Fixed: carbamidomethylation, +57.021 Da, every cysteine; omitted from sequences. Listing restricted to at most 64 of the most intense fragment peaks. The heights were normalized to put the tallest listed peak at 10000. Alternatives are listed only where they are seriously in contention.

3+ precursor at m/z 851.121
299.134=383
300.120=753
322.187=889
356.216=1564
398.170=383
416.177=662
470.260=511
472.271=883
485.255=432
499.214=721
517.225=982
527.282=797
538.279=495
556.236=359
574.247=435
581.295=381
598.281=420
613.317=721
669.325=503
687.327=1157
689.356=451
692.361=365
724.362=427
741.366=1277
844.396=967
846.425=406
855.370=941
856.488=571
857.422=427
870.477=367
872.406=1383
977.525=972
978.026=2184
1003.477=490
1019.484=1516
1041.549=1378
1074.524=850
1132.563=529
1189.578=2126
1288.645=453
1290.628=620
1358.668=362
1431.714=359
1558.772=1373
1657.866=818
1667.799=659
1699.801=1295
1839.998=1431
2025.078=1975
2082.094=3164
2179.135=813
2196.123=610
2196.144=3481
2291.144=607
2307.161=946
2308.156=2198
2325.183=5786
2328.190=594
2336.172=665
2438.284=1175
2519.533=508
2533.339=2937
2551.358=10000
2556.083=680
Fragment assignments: 2551.36 parent, 2325.18 y21, 2196.14 y20, 2082.09 y19, 2308.16 y21-NH3, 978.03 y17++ 13C, 2025.08 y18, 356.22 b3, 1840.00 y16, 1041.55 y19++, 2438.28 y22, 977.53 y17++, 2307.16 y21-H2O, 322.19 internal-HAL, 472.27 y4, 2179.14 y20-NH3, 527.28 b5, 856.49 y7, 470.26 b4, 669.33 b13-NH3++, 581.30 b6-NH3
Best match: LLENGANTSFVHALLDERVPVEK (0.90)
Modified residues: none
Formula: C113H183N31O36
Calculated mass: 2550.3442 Da
Protein: Bifunctional protein PutA (putA, A0A0H3C5Q1)
Protein positions: 459-481
Taxon: Caulobacter vibrioides
Measured neutral mass: 2550.341 Da

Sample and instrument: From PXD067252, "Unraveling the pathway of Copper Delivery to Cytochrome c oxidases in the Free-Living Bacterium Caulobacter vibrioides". Source organism: Caulobacter vibrioides NA1000. The sample: strain: NA1000; material: whole cells. The peptides result from digestion with trypsin. The mass spectrometer used for acquisition was timsTOF Pro.